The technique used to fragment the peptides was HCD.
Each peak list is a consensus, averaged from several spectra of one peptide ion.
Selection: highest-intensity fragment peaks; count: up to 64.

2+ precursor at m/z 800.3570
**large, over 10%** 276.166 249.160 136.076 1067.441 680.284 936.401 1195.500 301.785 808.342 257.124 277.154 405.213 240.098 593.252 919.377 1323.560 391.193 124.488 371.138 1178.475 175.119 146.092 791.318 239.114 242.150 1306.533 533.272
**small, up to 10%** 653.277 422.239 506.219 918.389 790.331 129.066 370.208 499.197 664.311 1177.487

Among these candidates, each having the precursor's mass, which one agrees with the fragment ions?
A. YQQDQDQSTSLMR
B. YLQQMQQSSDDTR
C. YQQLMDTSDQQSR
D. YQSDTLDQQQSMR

B, peptide YLQQMQQSSDDTR. Matched b and y ions: 2 for A, 15 for B, 5 for C and 1 for D.

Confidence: secure
Ions assigned: 136.076 (imm Y) | 175.119 (y1) | 242.150 (internal-LQ) | 249.160 (a2) | 257.124 (internal-QQ) | 276.166 (y2) | 277.154 (b2) | 370.208 (internal-LQQ) | 391.193 (y3) | 405.213 (b3) | 506.219 (y4) | 533.272 (b4) | 593.252 (y5) | 653.277 (y11-18^2) | 664.311 (b5) | 680.284 (y6) | 790.331 (y7-18) | 791.318 (y7-17) | 808.342 (y7) | 918.389 (y8-18) | 919.377 (y8-17) | 936.401 (y8) | 1067.441 (y9) | 1177.487 (y10-18) | 1178.475 (y10-17) | 1195.500 (y10) | 1306.533 (b11-18) | 1323.560 (y11)